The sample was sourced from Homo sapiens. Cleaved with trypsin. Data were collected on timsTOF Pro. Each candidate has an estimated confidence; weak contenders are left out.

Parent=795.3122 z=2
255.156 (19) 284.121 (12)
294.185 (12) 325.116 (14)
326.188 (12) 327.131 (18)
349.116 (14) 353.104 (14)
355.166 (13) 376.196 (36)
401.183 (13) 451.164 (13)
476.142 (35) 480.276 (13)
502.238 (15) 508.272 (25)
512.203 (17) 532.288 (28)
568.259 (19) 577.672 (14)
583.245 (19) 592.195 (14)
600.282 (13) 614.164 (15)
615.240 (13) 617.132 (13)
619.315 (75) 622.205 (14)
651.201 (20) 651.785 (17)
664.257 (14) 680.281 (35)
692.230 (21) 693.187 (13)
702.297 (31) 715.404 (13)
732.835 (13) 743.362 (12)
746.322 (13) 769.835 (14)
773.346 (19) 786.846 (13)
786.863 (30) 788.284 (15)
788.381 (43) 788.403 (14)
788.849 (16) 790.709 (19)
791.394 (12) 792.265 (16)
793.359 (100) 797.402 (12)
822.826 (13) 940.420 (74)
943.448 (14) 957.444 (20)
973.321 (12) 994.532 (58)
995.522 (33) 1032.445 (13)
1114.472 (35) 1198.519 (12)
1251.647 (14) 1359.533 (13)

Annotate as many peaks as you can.
376.20 is y3 +SNR; 532.29 is y5 +GV; 619.32 is y6 +S; 793.36 is y7 +C[Propionamide]; 940.42 is y8 +F; 1114.47 is y9 +C[Propionamide]; 476.14 is b4; 451.16 is int EC[Propionamide]F

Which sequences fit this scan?
  GC[Propionamide]DEC[Propionamide]FC[Propionamide]SGVSNR (confidence 99%)

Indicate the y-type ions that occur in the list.
y3, y5, y6, y7, y8 and y9.